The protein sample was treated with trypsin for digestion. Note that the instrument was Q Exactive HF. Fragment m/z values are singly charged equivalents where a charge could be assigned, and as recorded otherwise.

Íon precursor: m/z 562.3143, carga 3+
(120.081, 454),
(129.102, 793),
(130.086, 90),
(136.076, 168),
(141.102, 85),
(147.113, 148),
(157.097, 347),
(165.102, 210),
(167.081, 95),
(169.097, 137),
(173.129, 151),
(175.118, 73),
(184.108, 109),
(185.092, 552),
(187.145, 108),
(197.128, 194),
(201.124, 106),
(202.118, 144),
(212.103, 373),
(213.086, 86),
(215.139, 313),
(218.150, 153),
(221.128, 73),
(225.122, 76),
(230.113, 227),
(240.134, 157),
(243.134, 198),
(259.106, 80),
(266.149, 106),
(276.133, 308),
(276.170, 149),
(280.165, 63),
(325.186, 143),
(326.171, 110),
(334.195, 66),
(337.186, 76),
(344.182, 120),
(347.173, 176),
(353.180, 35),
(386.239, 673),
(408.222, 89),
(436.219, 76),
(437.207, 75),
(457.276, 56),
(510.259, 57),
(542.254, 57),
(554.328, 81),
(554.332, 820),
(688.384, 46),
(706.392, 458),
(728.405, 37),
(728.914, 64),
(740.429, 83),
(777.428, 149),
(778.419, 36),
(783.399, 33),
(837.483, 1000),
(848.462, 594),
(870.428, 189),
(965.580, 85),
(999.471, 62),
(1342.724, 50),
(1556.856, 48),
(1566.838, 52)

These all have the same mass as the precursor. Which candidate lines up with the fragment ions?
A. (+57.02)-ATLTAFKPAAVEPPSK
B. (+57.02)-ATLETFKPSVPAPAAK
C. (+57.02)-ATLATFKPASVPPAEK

The peptide is (+57.02)-ATLETFKPSVPAPAAK (B). Looking at matched b and y ions, we get 5 for A, 13 for B and 5 for C.

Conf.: 85%
Identified fragments:
m/z 120.08: immonium F
m/z 129.10: y1-H2O
m/z 130.09: y1-NH3
m/z 147.11: y1
m/z 201.12: y2-NH3
m/z 202.12: a2
m/z 212.10: b2-H2O
m/z 218.15: y2
m/z 230.11: b2
m/z 240.13: internal APA
m/z 266.15: internal PAP
m/z 325.19: b3-H2O
m/z 326.17: internal TLE-H2O
m/z 337.19: internal PAPA
m/z 344.18: internal TLE
m/z 386.24: y4
m/z 408.22: internal PAPAA
m/z 457.28: y5
m/z 554.33: y6
m/z 728.41: y14^2
m/z 740.43: y8
m/z 837.48: y9
m/z 848.46: b7
m/z 965.58: y10
m/z 1342.72: y13
m/z 1556.86: y15